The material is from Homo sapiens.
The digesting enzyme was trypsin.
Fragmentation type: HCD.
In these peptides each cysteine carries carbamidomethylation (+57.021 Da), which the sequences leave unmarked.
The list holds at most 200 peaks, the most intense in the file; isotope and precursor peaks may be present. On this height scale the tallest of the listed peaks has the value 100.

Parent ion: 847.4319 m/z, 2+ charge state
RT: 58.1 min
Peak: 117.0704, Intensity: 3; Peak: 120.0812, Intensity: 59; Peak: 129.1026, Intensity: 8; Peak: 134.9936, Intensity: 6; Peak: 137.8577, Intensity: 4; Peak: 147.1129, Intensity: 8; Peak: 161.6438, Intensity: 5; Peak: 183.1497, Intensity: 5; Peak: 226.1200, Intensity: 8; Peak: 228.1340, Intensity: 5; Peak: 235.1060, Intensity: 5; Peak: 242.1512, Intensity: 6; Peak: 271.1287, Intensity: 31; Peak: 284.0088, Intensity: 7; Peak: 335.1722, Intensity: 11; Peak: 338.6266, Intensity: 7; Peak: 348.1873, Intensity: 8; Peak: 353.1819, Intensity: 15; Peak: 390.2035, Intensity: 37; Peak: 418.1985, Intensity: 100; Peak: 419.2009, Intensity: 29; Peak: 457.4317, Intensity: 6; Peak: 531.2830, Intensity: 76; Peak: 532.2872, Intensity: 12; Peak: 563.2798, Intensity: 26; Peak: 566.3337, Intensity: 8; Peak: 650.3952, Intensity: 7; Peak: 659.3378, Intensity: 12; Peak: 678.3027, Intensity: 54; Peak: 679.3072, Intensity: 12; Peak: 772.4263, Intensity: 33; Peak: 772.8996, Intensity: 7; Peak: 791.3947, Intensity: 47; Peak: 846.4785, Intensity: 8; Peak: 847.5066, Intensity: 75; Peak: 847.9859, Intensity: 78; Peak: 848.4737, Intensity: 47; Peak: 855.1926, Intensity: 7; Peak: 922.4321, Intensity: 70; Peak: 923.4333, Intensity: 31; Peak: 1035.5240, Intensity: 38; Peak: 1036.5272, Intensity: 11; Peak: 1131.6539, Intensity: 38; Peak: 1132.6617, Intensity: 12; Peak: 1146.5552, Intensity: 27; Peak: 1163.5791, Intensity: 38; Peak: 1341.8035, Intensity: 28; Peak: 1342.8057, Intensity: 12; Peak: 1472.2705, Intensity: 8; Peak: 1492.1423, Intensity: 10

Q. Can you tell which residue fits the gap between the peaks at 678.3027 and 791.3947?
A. The separation is 113.0920, consistent with leucine or isoleucine (L/I) at residue mass 113.0841.

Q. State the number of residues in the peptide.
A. Residues: 14.

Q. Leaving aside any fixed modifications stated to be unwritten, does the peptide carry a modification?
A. Yes. On the peptide: acetylation on the N-terminus.

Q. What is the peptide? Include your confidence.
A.
1. (ac)-LDFLQLMIDSQNSK (99%)

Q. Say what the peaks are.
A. 120.0812 = imm(F), 129.1026 = y(1)-18, 147.1129 = y(1), 242.1512 = int. LQ, 271.1287 = b(2), 348.1873 = y(3), 390.2035 = a(3), 418.1985 = b(3), 419.2009 = b(3) isotope, 531.2830 = b(4), 532.2872 = b(4) isotope, 563.2798 = y(5), 659.3378 = b(5), 678.3027 = y(6), 679.3072 = y(6) isotope, 772.4263 = b(6), 791.3947 = y(7), 922.4321 = y(8), 923.4333 = y(8) isotope, 1035.5240 = y(9), 1036.5272 = y(9) isotope, 1146.5552 = y(10)-17, 1163.5791 = y(10)

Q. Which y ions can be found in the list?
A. y1, y3, y5, y6, y7, y8, y9 and y10.

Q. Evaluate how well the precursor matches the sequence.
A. Calc. m/z 847.4269, error +5.9 ppm.